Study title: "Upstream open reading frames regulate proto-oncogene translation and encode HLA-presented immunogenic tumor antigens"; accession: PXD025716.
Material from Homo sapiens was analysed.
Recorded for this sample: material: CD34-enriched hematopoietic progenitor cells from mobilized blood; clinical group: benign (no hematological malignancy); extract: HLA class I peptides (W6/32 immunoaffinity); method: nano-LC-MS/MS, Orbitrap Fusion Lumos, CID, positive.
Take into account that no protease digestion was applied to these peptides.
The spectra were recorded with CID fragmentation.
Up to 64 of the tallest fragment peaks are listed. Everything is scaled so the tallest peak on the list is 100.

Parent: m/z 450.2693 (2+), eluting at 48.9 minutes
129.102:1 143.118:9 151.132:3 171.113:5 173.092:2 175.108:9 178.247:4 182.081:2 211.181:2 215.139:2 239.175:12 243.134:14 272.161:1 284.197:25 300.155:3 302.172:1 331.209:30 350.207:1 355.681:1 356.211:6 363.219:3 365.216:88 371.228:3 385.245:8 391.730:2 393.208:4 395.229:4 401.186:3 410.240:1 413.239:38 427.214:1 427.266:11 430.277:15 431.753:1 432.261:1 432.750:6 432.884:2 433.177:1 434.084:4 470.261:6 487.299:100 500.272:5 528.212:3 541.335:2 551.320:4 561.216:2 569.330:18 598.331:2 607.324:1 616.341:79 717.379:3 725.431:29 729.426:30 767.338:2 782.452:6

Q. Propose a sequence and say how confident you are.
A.
1) GLLEGVRGV (very high)

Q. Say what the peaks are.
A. 175.108 (y2), 331.209 (y3), 430.277 (y4), 487.299 (y5), 616.341 (y6), 729.426 (y7), 365.216 (y7++), 171.113 (b2), 284.197 (b3), 413.239 (b4), 470.261 (b5), 569.330 (b6), 725.431 (b7), 363.219 (b7++), 782.452 (b8), 391.730 (b8++), 598.331 (y6-H2O), 356.211 (y7-H2O++), 395.229 (b4-H2O), 551.320 (b6-H2O), 143.118 (a2), 385.245 (a4), 541.335 (a6), 215.139 (internal-LE-CO), 243.134 (internal-LE), 300.155 (internal-LEG)

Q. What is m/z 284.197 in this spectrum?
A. Peak m/z 284.197 -> b3: the first 3 residues (GLL), charge 1+.

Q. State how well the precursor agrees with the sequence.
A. Error in ppm: +0.5 (calculated m/z 450.2691).